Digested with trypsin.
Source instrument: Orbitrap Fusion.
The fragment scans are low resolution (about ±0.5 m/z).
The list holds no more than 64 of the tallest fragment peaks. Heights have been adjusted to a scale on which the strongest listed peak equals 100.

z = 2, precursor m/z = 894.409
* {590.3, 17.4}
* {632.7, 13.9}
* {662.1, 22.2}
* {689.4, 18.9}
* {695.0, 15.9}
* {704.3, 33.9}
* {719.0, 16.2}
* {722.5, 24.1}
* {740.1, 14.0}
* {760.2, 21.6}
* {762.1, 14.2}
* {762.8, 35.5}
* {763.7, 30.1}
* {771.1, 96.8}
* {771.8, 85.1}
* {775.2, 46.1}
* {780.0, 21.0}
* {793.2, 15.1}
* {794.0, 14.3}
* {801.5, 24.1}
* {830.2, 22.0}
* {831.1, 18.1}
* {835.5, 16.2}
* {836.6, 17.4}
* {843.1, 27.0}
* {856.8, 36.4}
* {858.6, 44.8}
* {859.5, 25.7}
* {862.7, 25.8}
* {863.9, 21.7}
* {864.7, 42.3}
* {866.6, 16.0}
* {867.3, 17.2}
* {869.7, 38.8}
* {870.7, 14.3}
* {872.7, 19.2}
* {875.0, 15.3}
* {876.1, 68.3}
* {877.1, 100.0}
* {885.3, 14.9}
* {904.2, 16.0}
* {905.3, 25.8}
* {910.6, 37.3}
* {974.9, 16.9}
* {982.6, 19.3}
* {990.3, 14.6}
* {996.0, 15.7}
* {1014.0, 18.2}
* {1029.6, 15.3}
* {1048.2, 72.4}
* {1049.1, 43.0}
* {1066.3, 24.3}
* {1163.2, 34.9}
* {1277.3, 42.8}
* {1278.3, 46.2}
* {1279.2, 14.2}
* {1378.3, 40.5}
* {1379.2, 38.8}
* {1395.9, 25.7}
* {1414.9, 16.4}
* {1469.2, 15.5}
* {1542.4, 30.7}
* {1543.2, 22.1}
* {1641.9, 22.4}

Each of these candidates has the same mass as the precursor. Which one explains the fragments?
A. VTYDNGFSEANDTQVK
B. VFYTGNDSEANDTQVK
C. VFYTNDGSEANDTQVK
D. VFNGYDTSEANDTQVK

C fits best.

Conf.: 99%
Interpreted peaks: {"590.3": "y5", "704.3": "y6", "740.1": "b6", "771.1": "y14²⁺", "775.2": "y7", "780.0": "b7-NH3", "885.3": "p-H2O²⁺", "904.2": "y8", "996.0": "b9-NH3", "1048.2": "y10", "1049.1": "y10 M+1", "1066.3": "b10-H2O", "1163.2": "y11", "1277.3": "y12", "1378.3": "y13", "1379.2": "y13 M+1", "1542.4": "b14"}